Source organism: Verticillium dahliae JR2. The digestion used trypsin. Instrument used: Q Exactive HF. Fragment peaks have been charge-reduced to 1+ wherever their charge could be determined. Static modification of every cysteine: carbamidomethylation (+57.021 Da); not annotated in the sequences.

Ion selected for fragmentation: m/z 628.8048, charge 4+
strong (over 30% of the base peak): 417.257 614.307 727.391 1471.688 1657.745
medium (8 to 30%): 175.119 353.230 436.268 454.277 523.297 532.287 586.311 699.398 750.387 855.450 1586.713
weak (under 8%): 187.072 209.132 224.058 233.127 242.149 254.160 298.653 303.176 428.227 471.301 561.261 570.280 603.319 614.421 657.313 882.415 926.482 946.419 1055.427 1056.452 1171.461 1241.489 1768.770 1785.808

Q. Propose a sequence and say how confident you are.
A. {"RPVTCLQADGTYREDFADGGKR": 0.99}

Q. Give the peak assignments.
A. 175.119 -> y1, 187.072 -> internal-AD, 209.132 -> y4^2, 242.149 -> internal-LQ, 254.160 -> b2, 298.653 -> b5-H2O^2, 353.230 -> b3, 417.257 -> y4, 428.227 -> b7^2, 436.268 -> b4-H2O, 454.277 -> b4, 532.287 -> y5, 586.311 -> a5, 603.319 -> y6, 614.307 -> b5, 657.313 -> y11^2, 699.398 -> a6, 727.391 -> b6, 750.387 -> y7, 855.450 -> b7, 926.482 -> b8, 1471.688 -> y13, 1586.713 -> y14, 1657.745 -> y15, 1768.770 -> y16-NH3, 1785.808 -> y16

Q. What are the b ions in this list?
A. b2, b3, b4, b5, b6, b7 and b8.